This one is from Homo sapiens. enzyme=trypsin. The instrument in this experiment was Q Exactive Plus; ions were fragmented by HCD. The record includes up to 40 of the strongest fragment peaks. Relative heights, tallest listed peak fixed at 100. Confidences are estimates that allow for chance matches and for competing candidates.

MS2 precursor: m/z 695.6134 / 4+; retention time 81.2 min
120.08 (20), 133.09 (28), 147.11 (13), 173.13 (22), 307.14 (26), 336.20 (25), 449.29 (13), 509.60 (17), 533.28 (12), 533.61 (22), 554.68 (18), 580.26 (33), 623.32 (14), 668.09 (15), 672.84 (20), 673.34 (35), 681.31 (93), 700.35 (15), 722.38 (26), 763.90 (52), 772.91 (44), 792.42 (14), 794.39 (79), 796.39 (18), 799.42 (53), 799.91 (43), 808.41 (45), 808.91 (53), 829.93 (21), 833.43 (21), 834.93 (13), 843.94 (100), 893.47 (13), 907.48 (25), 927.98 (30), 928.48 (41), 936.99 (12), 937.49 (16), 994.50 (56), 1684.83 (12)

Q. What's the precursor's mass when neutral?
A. 2778.424 Da, calculated as (m/z − 1.00728) × 4.

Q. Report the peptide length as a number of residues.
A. Its length is 25 residues.

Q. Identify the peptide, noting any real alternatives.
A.
1. VVHLLN[Deamidated]DQHMGVVTAAVSLITC[Carbamidomethyl]LC[Carbamidomethyl]K [90%]

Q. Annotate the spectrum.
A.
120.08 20 unknown
133.09 28 unknown
147.11 13 y1
173.13 22 unknown
307.14 26 y2
336.20 25 b3
449.29 13 b4
509.60 17 unknown
533.28 12 unknown
533.61 22 unknown
554.68 18 unknown
580.26 33 y4
623.32 14 b11++
668.09 15 unknown
672.84 20 b12++
673.34 35 unknown
681.31 93 y5
700.35 15 unknown
722.38 26 b13++
763.90 52 b14-H2O++
772.91 44 b14++
792.42 14 b7
794.39 79 y6
796.39 18 unknown
799.42 53 b15-H2O++
799.91 43 b15-NH3++
808.41 45 b15++
808.91 53 b15++ isotope
829.93 21 unknown
833.43 21 unknown
834.93 13 b16-H2O++
843.94 100 b16++
893.47 13 b17++
907.48 25 y7
927.98 30 b18-H2O++
928.48 41 b18-NH3++
936.99 12 b18++
937.49 16 b18++ isotope
994.50 56 y8
1684.83 12 unknown